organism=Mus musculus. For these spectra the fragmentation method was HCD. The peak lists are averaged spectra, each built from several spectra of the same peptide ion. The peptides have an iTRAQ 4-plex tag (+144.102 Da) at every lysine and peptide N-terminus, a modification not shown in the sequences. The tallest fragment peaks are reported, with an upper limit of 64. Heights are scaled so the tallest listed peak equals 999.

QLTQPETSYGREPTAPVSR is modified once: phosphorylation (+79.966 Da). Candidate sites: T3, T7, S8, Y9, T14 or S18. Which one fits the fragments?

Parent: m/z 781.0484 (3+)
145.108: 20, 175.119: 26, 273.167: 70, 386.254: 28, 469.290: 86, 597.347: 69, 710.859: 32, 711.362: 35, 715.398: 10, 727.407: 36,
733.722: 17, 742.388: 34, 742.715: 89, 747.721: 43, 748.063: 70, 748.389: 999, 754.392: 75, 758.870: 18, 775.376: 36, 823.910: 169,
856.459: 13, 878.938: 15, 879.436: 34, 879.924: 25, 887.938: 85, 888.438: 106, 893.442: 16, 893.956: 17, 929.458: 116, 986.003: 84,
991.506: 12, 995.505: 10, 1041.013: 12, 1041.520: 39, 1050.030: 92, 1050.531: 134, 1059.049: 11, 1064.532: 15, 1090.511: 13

When tested against y13++ at 710.859, y15++ at 823.910 and y16++ at 887.938, the placement at T3 holds and the placement at T7 does not. A fit to y13++ at 710.859, y15++ at 823.910 and y16++ at 887.938 is obtained with T3 and not with S8. It is T3, and not Y9, that fits y13++ at 710.859, y15++ at 823.910 and y16++ at 887.938. The site is T3, and the peptide is written QLT[Phospho]QPETSYGREPTAPVSR.

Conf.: 99%
Annotated peaks:
- parent-H3PO4+++, 748.389
- y15++, 823.910
- y17-H3PO4++, 929.458
- y16++ isotope, 888.438
- b3-H3PO4, 469.290
- y16++, 887.938
- y18-H3PO4++, 986.003
- b1, 273.167
- b4-H3PO4, 597.347
- y14++, 775.376
- y7, 727.407
- y13++ isotope, 711.362
- y13++, 710.859
- b2, 386.254
- y1, 175.119
- whole tag, 145.108
- b15-H3PO4++ isotope, 893.956
- b15-H3PO4++, 893.442
- y16-H2O++, 878.938
- y8, 856.459
- b17-H3PO4++, 991.506